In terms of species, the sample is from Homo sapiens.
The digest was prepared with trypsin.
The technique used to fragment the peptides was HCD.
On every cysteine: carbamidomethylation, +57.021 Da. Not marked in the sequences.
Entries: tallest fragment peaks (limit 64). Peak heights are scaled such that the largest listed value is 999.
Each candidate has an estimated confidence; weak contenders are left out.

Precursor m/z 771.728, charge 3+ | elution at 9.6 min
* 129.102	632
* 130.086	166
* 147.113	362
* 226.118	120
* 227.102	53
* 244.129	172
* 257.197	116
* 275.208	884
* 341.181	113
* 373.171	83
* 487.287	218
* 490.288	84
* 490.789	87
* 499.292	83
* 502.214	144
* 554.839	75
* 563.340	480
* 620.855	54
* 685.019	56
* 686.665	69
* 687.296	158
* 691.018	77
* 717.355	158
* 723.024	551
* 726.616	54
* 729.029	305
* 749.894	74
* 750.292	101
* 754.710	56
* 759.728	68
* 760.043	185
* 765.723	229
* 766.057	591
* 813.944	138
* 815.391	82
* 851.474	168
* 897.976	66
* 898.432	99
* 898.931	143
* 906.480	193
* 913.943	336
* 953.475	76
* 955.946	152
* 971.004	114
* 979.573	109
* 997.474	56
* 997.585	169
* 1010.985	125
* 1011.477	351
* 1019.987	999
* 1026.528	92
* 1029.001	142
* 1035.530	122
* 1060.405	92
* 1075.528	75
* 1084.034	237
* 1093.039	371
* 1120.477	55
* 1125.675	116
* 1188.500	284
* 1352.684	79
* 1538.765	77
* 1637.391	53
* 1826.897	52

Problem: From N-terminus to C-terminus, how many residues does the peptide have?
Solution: Length: 19 residues.

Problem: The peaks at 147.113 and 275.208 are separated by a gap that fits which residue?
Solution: The spacing of 128.095 matches lysine (K), whose residue mass is 128.095.

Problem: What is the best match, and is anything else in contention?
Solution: KDEEGQKEEDKPRKEPDKK - 0.99

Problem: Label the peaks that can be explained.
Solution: y1-H2O (129.102), y1-NH3 (130.086), y1 (147.113), b2-H2O (226.118), b2-NH3 (227.102), b2 (244.129), y2-H2O (257.197), y2 (275.208), int. DKP (341.181), b3 (373.171), y4 (487.287), y8-H2O 2+ (490.288), y8-H2O 2+ M+1 (490.789), y8 2+ (499.292), b4 (502.214), y9 2+ (563.340), y10 2+ (620.855), b6 (687.296), y18 3+ (729.029), y12 2+ (749.894), precursor-H2O 3+ (765.723), precursor-NH3 3+ (766.057), y13 2+ (813.944), b7 (815.391), y15-NH3 2+ (897.976), y15 2+ (906.480), b15 2+ (913.943), b16-H2O 2+ (953.475), y16 2+ (971.004), y8-H2O (979.573), y8 (997.585), b17-H2O 2+ (1010.985), b17-NH3 2+ (1011.477), b17 2+ (1019.987), y17-H2O 2+ (1026.528), y17 2+ (1035.530), b18-NH3 2+ (1075.528), b18 2+ (1084.034), y18 2+ (1093.039), y9 (1125.675), b10 (1188.500), b15 (1826.897)